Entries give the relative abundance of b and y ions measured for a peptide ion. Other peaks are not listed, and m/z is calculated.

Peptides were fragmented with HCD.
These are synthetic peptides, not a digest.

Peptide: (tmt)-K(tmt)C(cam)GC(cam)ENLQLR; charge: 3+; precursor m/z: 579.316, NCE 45
175.119=100 y1
288.203=13 y2
294.218=6 b1++
374.233=6 b2++
402.744=13 b3++
416.262=10 y3
482.759=32 b4++
529.346=9 y4
547.280=42 b5++
587.428=5 b1
604.302=93 b6++
643.389=22 y5
660.844=9 b7++
724.873=4 b8++
772.431=6 y6
932.462=7 y7
989.483=14 y8
1093.553=4 b5
1149.514=21 y9
1207.596=6 b6

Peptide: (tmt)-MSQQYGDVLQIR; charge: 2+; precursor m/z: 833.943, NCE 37
175.119=53 y1
288.203=16 y2
361.211=39 b1
416.262=10 y3
448.243=23 b2
529.346=12 y4
576.301=29 b3
628.414=100 y5
704.360=45 b4
743.441=5 y6
800.462=15 y7
867.423=11 b5
924.445=7 b6
963.526=23 y8
1039.472=93 b7
1091.584=14 y9
1138.540=33 b8
1219.643=11 y10
1251.624=15 b9
1306.675=38 y11
1379.683=5 b10
1492.767=12 b11

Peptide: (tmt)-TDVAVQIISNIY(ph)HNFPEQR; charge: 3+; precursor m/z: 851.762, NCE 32
175.119=15 y1
303.178=37 y2
446.245=14 b2
464.225=10 y7++
529.273=47 y4
545.313=14 b3
585.740=13 y8++
616.350=53 b4
642.282=8 y9++
676.341=17 y5
699.304=8 y10++
715.419=50 b5
742.820=26 y11++
790.384=23 y6
799.362=11 y12++
843.477=100 b6
927.443=21 y7
939.472=15 b14++
956.561=39 b7
1013.006=10 b15++
1069.646=18 b8
1170.473=25 y8
1484.632=21 y11

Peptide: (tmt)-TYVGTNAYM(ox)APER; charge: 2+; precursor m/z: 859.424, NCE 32
175.119=87 y1
304.162=2 y2
331.218=100 b1
401.214=35 y3
472.251=30 y4
494.281=100 b2
593.350=89 b3
619.287=5 y5
650.371=25 b4
751.419=22 b5
782.350=6 y6
853.387=6 y7
865.462=34 b6
936.499=68 b7
967.430=10 y8
1068.478=7 y9
1099.562=49 b8
1125.499=47 y10
1224.568=23 y11
1246.598=19 b9
1317.635=17 b10
1387.631=20 y12
1543.730=11 b12

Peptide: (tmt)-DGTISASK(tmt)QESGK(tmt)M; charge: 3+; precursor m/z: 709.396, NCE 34
150.058=2 y1
345.197=100 b1
402.219=25 b2
503.266=59 b3
507.316=11 y2
564.338=28 y3
609.858=28 b8++
616.350=33 b4
633.368=17 y7++
651.370=54 y4
673.888=27 b9++
676.884=20 y8++
703.382=74 b5
712.403=15 y9++
738.409=33 b10++
755.919=27 y10++
774.419=15 b6
780.412=27 y5
781.925=8 b11++
810.436=7 b12++
812.461=14 y11++
861.452=11 b7
862.984=5 y12++
891.495=39 y13++
908.471=25 y6
1475.811=2 b10
1510.830=4 y10

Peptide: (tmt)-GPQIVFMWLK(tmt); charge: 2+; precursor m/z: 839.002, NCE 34
287.192=49 b1
376.276=100 y1
384.244=5 b2
489.360=46 y2
512.303=46 b3
625.387=74 b4
675.439=58 y3
695.910=7 y9++
724.456=72 b5
806.480=42 y4
871.524=46 b6
953.548=57 y5
1002.564=40 b7
1052.616=37 y6
1165.700=12 y7
1188.644=23 b8
1301.728=14 b9
1390.812=10 y9

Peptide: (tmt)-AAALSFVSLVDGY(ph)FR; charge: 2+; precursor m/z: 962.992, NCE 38
175.119=20 y1
301.207=35 b1
322.187=4 y2
372.244=40 b2
443.282=54 b3
556.366=31 b4
565.217=2 y3
622.238=100 y4
643.398=29 b5
737.265=9 y5
790.466=18 b6
836.334=7 y6
889.534=17 b7
949.418=6 y7
976.567=12 b8
1036.450=13 y8
1089.651=3 b9
1135.518=6 y9
1188.719=4 b10
1282.587=5 y10
1303.746=8 b11
1369.619=11 y11
1482.703=5 y12
1553.740=4 y13
1624.777=5 y14
1750.865=2 b14

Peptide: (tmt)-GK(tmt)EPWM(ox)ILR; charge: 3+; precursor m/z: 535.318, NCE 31
175.119=76 y1
287.192=2 b1
288.203=3 y2
322.728=8 b2++
387.250=100 b3++
401.287=4 y3
416.231=1 y6++
435.776=9 b4++
528.816=34 b5++
548.323=3 y4
602.333=50 b6++
658.875=47 b7++
659.381=36 y8++
715.418=40 b8++
734.402=1 y5
773.492=4 b3
831.455=22 y6
960.497=2 y7

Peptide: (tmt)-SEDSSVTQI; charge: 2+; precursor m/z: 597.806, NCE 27
132.102=6 y1
260.160=29 y2
361.208=20 y3
648.304=8 b4
735.336=52 b5
834.404=100 b6
935.452=44 b7

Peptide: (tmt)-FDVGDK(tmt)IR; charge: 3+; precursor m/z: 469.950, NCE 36
175.119=38 y1
288.203=3 y2
323.234=59 y3++
377.239=9 b1
380.748=4 y4++
409.258=4 y5++
458.793=100 y6++
492.266=79 b2
516.306=9 y7++
560.824=47 b6++
591.334=7 b3
617.366=20 b7++
645.461=2 y3
648.355=6 b4
763.382=33 b5
817.509=4 y5
916.578=1 y6
1031.605=3 y7

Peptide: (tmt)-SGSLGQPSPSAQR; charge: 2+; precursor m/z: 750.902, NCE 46
175.119=79 y1
303.178=11 y2
317.202=29 b1
323.169=1 y6++
374.224=39 b2
461.256=100 b3
558.299=31 y5
574.340=56 b4
631.361=79 b5
645.331=7 y6
742.384=42 y7
759.420=86 b6
856.473=3 b7
870.443=3 y8
927.464=16 y9
943.505=8 b8
1040.557=6 b9
1127.580=4 y11
1184.602=7 y12

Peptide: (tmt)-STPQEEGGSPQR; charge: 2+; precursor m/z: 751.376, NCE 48
175.119=72 y1
303.178=5 y2
317.202=100 b1
400.230=45 y3
418.250=66 b2
487.262=10 y4
544.284=7 y5
601.305=51 y6
643.361=25 b4
730.348=24 y7
772.404=17 b5
859.390=11 y8
901.446=8 b6
958.468=5 b7
1015.489=6 b8
1084.502=33 y10